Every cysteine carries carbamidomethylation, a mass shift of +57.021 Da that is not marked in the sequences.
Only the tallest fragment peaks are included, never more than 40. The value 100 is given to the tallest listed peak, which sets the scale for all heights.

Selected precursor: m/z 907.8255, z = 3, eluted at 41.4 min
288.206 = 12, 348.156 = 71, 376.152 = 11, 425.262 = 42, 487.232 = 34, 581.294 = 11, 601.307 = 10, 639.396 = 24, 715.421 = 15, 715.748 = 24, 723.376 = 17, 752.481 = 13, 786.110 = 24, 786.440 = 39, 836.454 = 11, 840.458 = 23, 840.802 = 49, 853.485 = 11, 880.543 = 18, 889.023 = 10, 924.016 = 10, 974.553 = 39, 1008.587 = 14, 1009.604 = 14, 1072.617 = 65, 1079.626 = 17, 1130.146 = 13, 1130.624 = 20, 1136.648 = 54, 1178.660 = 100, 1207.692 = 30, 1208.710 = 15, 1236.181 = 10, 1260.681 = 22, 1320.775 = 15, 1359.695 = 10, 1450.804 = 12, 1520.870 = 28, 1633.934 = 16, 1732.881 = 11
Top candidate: TTYPDPVTAAALAELAGAQQITIHLR
ID confidence: 0.99
Mods: none | Formula: C121H197N33O38 | Monoisotopic mass: 2720.4497 Da | Share of listed intensity explained: 70% | Cleavages seen: 18 of 25 | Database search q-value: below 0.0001 | From protein: Pyridoxine 5'-phosphate synthase (pdxJ, Q1D499) | Position in protein: 27-52
Peaks accounted for:
288.206 = 12 y2, 348.156 = 71 b3-H2O, 376.152 = 11 internal YPD, 425.262 = 42 y3, 487.232 = 34 unknown, 581.294 = 11 internal PDPVTA, 601.307 = 10 unknown, 639.396 = 24 y5, 715.421 = 15 unknown, 715.748 = 24 unknown, 723.376 = 17 unknown, 752.481 = 13 y6, 786.110 = 24 y23+++, 786.440 = 39 y23+++ isotope, 836.454 = 11 unknown, 840.458 = 23 y24+++, 840.802 = 49 unknown, 853.485 = 11 unknown, 880.543 = 18 y7, 889.023 = 10 unknown, 924.016 = 10 y18++, 974.553 = 39 y19++, 1008.587 = 14 y8, 1009.604 = 14 unknown, 1072.617 = 65 y21++, 1079.626 = 17 y9, 1130.146 = 13 y22++, 1130.624 = 20 unknown, 1136.648 = 54 y10, 1178.660 = 100 y23++, 1207.692 = 30 y11, 1208.710 = 15 unknown, 1236.181 = 10 unknown, 1260.681 = 22 unknown, 1320.775 = 15 y12, 1359.695 = 10 unknown, 1450.804 = 12 unknown, 1520.870 = 28 y14, 1633.934 = 16 y15, 1732.881 = 11 unknown

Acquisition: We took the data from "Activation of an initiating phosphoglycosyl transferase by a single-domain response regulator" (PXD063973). This sample is of Myxococcus xanthus DK 1622 origin. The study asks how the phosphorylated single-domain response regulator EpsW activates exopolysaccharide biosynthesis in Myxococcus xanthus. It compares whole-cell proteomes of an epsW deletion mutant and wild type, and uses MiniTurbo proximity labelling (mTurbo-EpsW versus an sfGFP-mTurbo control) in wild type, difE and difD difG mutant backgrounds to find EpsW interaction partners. Conditions of this sample: strain: DK1622 background; material: cells. Protease for the digest: trypsin. Fragment spectra were generated by HCD and measured on Orbitrap Exploris 480.